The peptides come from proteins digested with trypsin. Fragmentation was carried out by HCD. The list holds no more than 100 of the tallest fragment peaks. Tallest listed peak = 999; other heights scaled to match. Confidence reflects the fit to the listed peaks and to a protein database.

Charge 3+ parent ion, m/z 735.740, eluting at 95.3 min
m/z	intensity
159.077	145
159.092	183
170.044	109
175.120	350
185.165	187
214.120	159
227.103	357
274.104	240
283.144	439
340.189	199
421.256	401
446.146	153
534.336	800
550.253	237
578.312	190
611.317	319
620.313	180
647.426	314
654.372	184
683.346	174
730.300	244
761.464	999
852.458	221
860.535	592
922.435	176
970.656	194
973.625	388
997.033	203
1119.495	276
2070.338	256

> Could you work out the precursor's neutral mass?
First m/z − 1.00728, then × 3: 2204.198 Da.

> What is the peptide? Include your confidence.
1) SADYLQQSPELLVNLLFVR (confidence 0.99)

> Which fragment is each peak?
ion	m/z
b2	159.077
y1	175.120
internal-VN	214.120
internal-PE	227.103
b3	274.104
internal-PEL	340.189
y3	421.256
y4	534.336
b5	550.253
y5	647.426
y6	761.464
y7	860.535
y8	973.625
b10	1119.495